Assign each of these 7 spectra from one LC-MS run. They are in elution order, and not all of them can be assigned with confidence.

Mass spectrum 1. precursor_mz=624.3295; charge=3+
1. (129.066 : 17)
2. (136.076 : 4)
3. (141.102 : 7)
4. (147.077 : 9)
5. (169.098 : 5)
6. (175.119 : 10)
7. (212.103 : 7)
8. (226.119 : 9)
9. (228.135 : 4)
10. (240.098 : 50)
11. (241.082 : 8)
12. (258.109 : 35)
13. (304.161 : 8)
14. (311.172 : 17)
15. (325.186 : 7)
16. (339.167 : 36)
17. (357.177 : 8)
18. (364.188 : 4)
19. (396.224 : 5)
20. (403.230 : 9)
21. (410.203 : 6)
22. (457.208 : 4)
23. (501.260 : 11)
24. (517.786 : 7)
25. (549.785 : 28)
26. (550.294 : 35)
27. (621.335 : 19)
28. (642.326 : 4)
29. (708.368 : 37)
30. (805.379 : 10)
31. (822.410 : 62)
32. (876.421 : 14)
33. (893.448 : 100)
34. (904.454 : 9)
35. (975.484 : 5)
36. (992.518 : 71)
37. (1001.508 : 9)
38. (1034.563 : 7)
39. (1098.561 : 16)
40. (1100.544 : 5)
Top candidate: APQVYTIPPPKE(cam)QM(ox)AK
Confidence: 0.25
Alternatives: APQVYTIPPPK(cam)EQM(ox)AK - 0.10
The site of the modification is ambiguous.
Fragment matches (best match): 136.076 immonium Y, 141.102 a2, 169.098 b2, 396.224 b4, 501.260 y8^2+, 517.786 y9-CH4SO^2+, 549.785 y9^2+, 642.326 b6-H2O, 904.454 y7, 1001.508 y8, 1034.563 y9-CH4SO, 1098.561 y9

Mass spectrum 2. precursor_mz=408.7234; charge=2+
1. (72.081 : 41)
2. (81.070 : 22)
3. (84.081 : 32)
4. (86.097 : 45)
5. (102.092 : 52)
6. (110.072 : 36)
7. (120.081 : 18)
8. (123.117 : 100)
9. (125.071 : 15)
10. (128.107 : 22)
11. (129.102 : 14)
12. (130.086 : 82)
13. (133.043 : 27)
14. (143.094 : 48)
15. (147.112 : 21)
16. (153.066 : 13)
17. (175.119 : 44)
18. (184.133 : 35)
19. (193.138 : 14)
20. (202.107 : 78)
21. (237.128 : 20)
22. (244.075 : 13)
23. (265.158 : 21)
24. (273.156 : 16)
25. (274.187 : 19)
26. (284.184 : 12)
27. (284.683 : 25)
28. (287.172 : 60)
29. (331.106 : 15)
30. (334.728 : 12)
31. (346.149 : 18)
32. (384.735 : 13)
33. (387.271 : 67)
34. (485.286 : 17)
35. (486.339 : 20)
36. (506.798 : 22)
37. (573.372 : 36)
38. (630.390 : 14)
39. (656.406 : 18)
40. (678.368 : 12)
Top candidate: (+26)-C(cam)GSVLVR
Confidence: 0.85
Explained intensity: 28% | Bond coverage: 6 of 6 | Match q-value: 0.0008
Fragment matches: 72.081 immonium V, 86.097 immonium L/I, 133.043 immonium C(cam), 175.119 y1, 244.075 b2, 274.187 y2, 331.106 b3, 387.271 y3, 486.339 y4, 573.372 y5, 630.390 y6

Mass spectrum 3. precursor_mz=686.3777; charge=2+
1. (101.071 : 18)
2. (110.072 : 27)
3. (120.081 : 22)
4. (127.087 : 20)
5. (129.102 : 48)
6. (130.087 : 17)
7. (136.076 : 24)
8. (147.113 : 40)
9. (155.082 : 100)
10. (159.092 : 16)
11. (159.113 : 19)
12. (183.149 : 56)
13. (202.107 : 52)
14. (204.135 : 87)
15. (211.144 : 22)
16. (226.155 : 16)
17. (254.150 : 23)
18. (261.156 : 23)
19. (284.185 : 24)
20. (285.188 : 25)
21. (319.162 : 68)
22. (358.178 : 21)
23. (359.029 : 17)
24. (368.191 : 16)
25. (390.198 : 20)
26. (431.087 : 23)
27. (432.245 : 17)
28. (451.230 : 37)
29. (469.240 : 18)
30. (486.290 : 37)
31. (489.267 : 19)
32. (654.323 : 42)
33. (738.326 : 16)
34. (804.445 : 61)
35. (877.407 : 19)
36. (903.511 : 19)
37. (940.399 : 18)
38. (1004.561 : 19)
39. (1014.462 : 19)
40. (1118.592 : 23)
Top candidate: (+26)-AGVNTVTTLVENK
Confidence: 0.90
Explained intensity: 43% | Bond coverage: 9 of 12 | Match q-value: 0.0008
Fragment matches: 127.087 a2, 129.102 y1-H2O, 130.087 y1-NH3, 147.113 y1, 155.082 b2, 226.155 a3, 254.150 b3, 261.156 y2, 368.191 b4, 390.198 y3, 451.230 b5-H2O, 469.240 b5, 489.267 y4, 804.445 y7, 903.511 y8, 1004.561 y9, 1118.592 y10

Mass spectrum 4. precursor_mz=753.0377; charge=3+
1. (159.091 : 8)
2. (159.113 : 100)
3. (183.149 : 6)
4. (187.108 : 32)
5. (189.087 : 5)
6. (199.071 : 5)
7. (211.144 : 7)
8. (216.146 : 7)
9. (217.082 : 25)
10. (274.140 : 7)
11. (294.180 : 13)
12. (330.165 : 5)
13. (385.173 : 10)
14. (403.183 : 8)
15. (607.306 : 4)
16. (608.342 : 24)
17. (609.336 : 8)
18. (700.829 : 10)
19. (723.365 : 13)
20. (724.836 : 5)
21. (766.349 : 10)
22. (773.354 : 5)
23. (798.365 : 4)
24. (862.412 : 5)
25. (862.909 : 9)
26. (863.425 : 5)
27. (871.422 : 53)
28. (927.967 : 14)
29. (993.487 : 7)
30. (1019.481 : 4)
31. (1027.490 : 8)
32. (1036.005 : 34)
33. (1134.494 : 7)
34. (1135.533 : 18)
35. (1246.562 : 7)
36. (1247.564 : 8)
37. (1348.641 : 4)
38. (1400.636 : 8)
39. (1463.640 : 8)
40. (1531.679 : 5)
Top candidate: SVSELPIMHQ(-nh3)DW(ox)LNGKEFK
Confidence: 0.20
Alternatives: SVSELPIM(ox)HQDWLN(-nh3)GKEFK - 0.05; SVSELPIM(ox)HQ(-nh3)DWLNGKEFK - 0.05; SVSELPIMH(ox)Q(-nh3)DWLNGKEFK - 0.05
The site of the modification is ambiguous.
Fragment matches (best match): 159.091 immonium W, 159.113 a2, 183.149 internal-LP-CO, 187.108 b2, 189.087 internal-SE-CO, 199.071 internal-SE-H2O, 211.144 internal-LP, 217.082 internal-SE, 274.140 b3, 294.180 y2, 330.165 internal-SEL, 385.173 b4-H2O, 403.183 b4, 608.342 y5, 700.829 y11^2+, 766.349 y12^2+, 862.412 y14-H2O^2+, 862.909 y14-NH3^2+, 871.422 y14^2+, 927.967 y15^2+, 1027.490 y17-NH3^2+, 1036.005 y17^2+, 1135.533 y9-NH3, 1246.562 y10-NH3, 1247.564 y10-NH3 isotope, 1400.636 y11, 1531.679 y12

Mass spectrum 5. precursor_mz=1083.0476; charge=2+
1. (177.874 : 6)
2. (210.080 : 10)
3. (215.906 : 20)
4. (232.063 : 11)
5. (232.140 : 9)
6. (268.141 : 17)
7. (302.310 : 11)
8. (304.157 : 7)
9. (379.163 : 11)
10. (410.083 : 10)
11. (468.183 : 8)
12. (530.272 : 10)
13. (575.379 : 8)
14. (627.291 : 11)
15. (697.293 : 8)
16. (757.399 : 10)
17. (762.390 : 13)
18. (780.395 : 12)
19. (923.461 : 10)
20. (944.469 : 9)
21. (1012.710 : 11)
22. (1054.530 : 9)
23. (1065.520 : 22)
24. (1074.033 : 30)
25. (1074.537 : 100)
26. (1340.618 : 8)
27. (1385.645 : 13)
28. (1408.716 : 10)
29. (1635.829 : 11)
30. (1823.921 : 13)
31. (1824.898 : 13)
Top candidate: (cam)-QRPGQGLEWIGEINPSNGR
Confidence: 0.20
Alternatives: QRPGQGLE(cam)WIGEINPSNGR - 0.10
The site of the modification is ambiguous.
Fragment matches (best match): 232.140 y2, 530.272 y5, 627.291 y6-NH3, 757.399 y7, 762.390 y14-H2O^2+, 923.461 b8, 1074.033 precursor-H2O^2+, 1074.537 precursor-NH3^2+, 1408.716 b12, 1635.829 b14, 1823.921 y17

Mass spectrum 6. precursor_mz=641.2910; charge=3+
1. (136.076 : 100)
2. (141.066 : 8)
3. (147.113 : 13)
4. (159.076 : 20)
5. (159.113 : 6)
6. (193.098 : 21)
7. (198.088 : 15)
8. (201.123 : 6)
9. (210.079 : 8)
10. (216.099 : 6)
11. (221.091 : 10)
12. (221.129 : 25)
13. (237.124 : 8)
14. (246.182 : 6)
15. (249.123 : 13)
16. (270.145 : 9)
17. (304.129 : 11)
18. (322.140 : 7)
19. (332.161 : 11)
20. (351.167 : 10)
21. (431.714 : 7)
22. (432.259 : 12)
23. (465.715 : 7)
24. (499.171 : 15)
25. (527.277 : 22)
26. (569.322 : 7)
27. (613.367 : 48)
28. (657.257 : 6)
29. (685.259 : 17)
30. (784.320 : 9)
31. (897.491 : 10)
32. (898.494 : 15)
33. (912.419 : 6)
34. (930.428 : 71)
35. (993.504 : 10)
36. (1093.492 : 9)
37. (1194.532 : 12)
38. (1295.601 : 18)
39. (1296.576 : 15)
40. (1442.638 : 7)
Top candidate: not identified

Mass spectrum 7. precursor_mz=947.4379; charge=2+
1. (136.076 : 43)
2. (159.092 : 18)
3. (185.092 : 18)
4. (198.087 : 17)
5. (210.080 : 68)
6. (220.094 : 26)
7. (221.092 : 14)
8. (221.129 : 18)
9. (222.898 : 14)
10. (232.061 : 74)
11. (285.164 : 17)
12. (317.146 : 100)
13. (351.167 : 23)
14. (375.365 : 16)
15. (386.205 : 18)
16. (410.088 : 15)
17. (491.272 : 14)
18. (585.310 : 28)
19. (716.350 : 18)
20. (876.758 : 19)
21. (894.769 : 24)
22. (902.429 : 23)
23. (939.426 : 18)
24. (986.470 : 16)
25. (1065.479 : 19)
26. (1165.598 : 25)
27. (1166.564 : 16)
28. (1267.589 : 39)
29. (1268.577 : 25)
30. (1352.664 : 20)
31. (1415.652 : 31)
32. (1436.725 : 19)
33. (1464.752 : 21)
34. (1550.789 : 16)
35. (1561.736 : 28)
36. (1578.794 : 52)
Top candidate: ASGYTFTTYWMHW(ox)VK
Confidence: 0.25
Alternatives: ASGYTFTTYWMH(ox)WVK - 0.10
The site of the modification is ambiguous.
Fragment matches (best match): 136.076 immonium Y, 159.092 immonium W, 198.087 b3-H2O, 585.310 y4, 716.350 y5, 902.429 y6, 1065.479 y7, 1267.589 y9

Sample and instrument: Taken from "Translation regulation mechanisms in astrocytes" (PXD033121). Taxon: Mus musculus. Peptides were produced with trypsin as the protease. The instrument in this experiment was Q Exactive HF; ions were fragmented by HCD.